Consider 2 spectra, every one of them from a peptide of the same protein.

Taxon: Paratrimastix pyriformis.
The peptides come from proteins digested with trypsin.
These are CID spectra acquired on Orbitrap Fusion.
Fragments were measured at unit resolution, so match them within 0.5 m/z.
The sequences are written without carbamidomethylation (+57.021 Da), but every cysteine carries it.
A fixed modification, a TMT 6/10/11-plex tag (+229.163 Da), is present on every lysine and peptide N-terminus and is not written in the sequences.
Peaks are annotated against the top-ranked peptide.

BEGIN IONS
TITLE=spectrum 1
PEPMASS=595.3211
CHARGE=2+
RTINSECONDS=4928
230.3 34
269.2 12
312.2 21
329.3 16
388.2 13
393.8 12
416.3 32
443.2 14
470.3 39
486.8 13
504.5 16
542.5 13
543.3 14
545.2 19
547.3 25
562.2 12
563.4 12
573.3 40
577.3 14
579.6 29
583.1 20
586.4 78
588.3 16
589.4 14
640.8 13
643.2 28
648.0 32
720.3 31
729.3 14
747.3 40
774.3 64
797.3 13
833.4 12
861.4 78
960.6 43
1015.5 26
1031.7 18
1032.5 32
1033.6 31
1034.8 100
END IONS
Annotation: 329.3: y3; 443.2: y4; 643.2: y6; 774.3: y7; 416.3: b1; 547.3: b2; 747.3: b4; 861.4: b5; 1015.5: b7; 312.2: y3-NH3; 729.3: b4-H2O; 388.2: a1; 833.4: a5; 586.4: precursor-H2O²⁺
Sequences that fit:
#1 WMTVNPGR (prob. 99%)

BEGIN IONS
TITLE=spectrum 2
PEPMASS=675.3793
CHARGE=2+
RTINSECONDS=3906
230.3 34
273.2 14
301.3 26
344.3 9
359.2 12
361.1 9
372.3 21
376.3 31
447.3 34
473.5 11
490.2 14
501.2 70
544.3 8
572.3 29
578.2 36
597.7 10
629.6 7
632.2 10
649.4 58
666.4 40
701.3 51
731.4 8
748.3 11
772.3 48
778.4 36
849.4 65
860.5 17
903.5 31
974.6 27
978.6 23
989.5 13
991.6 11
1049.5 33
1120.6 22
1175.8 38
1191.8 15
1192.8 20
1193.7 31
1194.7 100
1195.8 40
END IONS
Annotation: 376.3: y1; 447.3: y2; 578.2: y3; 649.4: y4; 778.4: y5; 849.4: y6; 978.6: y7; 490.2: y7²⁺; 1049.5: y8; 301.3: b1; 372.3: b2; 501.2: b3; 572.3: b4; 701.3: b5; 772.3: b6; 903.5: b7; 974.6: b8; 359.2: y1-NH3; 273.2: a1; 344.3: a2; 544.3: a4; 666.4: precursor-H2O²⁺
Sequences that fit:
#1 AAEAEAMAK (prob. 99%)

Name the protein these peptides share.
Ankyrin repeat protein (PAPYR_10338, A0ABQ8U654).